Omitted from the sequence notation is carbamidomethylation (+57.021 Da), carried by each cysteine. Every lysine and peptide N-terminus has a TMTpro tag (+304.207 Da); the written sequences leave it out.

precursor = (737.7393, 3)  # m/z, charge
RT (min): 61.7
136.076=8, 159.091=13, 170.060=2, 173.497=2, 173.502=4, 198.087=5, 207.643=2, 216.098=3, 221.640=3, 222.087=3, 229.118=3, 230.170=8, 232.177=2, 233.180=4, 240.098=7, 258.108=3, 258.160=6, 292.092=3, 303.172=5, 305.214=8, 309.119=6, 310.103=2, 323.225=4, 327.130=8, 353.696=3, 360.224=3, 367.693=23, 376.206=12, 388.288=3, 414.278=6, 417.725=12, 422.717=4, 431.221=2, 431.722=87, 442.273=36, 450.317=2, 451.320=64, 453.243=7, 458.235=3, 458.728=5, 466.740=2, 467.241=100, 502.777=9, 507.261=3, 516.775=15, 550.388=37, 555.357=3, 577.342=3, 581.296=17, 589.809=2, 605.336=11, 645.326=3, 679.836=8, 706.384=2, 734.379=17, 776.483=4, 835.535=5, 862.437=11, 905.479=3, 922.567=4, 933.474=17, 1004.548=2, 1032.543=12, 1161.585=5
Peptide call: HYEQAVEQSVWVK (prob. 99%)
Modifications: only the fixed ones
Theoretical neutral mass: 2210.1981 Da
Precursor error: -0.9 ppm
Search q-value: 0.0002
From protein: Tectonin beta-propeller repeat-containing protein 1 (Tecpr1, Q3ZBA0)
Species: Rattus norvegicus
Matched peaks: y1 = 451.320 | y2 = 550.388 | y4 = 835.535 | y5 = 922.567 | b1 = 442.273 | b1++ = 221.640 | b2 = 605.336 | b2++ = 303.172 | b3 = 734.379 | b3++ = 367.693 | b4 = 862.437 | b4++ = 431.722 | b5 = 933.474 | b5++ = 467.241 | b6 = 1032.543 | b6++ = 516.775 | b7 = 1161.585 | b7++ = 581.296 | b8++ = 645.326 | y3-NH3++ = 360.224 | b4-H2O++ = 422.717 | b5-H2O++ = 458.235 | b5-NH3++ = 458.728 | b9-H2O++ = 679.836 | a1 = 414.278 | a2 = 577.342 | a3 = 706.384 | a5 = 905.479 | a6 = 1004.548 | internal-QS-H2O = 198.087 | internal-QS = 216.098 | internal-VE = 229.118 | internal-EQ-H2O = 240.098 | internal-EQ = 258.108 | Imm-Y = 136.076 | Imm-W = 159.091 | whole tag = 305.214

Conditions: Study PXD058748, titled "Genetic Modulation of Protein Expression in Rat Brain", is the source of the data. Derived from Rattus norvegicus. Digestion protease: trypsin. Spectra were acquired by HCD fragmentation; the instrument was Orbitrap Fusion.